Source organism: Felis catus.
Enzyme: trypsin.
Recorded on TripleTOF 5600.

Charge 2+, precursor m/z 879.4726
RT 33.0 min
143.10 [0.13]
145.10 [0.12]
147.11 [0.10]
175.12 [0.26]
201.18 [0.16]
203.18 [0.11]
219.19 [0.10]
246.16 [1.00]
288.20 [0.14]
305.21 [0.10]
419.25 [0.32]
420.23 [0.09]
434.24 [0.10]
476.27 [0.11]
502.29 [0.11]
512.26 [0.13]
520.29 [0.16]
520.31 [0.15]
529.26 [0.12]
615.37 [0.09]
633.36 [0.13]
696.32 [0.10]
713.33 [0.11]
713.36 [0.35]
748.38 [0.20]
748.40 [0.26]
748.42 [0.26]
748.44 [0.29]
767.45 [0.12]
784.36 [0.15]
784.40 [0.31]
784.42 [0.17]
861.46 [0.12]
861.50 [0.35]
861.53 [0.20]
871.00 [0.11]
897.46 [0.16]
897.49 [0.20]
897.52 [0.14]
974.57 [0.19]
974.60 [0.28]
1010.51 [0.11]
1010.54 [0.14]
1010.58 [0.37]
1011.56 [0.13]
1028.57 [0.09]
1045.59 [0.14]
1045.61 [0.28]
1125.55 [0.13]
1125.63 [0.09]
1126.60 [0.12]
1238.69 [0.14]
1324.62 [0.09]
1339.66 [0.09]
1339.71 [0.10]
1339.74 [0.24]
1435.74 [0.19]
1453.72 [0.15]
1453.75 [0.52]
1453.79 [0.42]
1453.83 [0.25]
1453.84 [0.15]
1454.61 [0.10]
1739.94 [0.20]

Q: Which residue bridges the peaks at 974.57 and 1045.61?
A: Difference 71.04, in line with alanine (A) (residue mass 71.04).

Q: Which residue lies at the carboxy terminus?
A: That is arginine (R).

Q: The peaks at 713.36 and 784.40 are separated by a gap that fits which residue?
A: Spacing 71.04 -> alanine (A), residue mass 71.04.

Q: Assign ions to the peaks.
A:
m/z 246.16: y2
m/z 1010.58: y10
m/z 713.36: y7
m/z 861.50: b5
m/z 419.25: b1
m/z 784.40: y8
m/z 1045.61: b7
m/z 175.12: y1
m/z 748.42: b4
m/z 897.49: y9
m/z 974.57: b6
m/z 520.31: b2
m/z 1238.69: y12
m/z 512.26: y5-NH3
m/z 502.29: b2-H2O
m/z 1339.71: y13
m/z 696.32: y7-NH3
m/z 615.37: b3-H2O
m/z 1125.63: b8-NH3

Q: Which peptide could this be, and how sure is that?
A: (+304.21)-NTLDLIAPSPADAR (confidence 99%)

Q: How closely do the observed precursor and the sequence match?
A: Taking 879.4886 as the calculated m/z, the error equals -18.2 ppm.

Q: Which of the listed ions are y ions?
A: y1, y2, y7, y8, y9, y10, y12 and y13.

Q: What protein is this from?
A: Phosphoinositide phospholipase C (PLCD1, A0ABI7WPV0), residues 127 to 140.